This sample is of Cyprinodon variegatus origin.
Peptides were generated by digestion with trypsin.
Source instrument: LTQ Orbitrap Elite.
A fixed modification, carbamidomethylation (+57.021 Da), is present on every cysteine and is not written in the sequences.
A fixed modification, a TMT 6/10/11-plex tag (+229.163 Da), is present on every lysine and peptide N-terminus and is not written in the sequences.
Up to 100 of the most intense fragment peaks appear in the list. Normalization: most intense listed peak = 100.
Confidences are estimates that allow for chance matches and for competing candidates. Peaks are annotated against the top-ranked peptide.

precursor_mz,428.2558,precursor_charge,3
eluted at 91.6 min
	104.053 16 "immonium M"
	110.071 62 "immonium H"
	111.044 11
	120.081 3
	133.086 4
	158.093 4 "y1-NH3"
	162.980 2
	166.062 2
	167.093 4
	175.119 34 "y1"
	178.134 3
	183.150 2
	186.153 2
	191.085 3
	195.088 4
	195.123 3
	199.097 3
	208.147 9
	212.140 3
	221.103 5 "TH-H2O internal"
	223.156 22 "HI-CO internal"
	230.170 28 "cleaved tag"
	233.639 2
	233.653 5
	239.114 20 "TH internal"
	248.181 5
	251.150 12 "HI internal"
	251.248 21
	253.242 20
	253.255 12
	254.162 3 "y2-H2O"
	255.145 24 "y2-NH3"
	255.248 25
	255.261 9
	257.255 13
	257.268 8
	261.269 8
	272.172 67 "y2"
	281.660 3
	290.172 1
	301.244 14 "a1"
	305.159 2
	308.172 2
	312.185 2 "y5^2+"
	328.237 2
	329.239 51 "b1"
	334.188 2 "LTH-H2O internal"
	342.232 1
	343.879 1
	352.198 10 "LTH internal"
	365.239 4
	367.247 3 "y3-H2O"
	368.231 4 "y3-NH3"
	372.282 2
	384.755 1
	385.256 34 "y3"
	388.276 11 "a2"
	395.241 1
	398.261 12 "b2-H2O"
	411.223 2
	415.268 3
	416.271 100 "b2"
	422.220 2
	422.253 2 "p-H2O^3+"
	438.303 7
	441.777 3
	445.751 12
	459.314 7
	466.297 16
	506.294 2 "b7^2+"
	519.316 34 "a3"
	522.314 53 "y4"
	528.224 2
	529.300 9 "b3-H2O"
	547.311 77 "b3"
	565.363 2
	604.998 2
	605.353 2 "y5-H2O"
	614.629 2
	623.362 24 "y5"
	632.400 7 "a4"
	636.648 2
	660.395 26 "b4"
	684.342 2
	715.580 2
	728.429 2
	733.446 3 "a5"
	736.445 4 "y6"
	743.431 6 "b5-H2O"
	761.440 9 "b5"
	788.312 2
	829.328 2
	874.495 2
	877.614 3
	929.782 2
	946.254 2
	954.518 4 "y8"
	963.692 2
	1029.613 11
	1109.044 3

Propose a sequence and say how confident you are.
VSMLTHIPR (confidence 99%)

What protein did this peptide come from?
NADH dehydrogenase [ubiquinone] 1 alpha subcomplex subunit 10, mitochondrial (A0A3Q2E5M2), residues 304 to 312.

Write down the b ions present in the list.
b1, b2, b3, b4, b5 and b7.

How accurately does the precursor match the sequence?
By calculation the m/z is 428.2549, which means an error of +2.0 ppm.

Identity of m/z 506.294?
Assignment for m/z 506.294: b7^2+, i.e. the first 7 residues (VSMLTHI), charge 2+.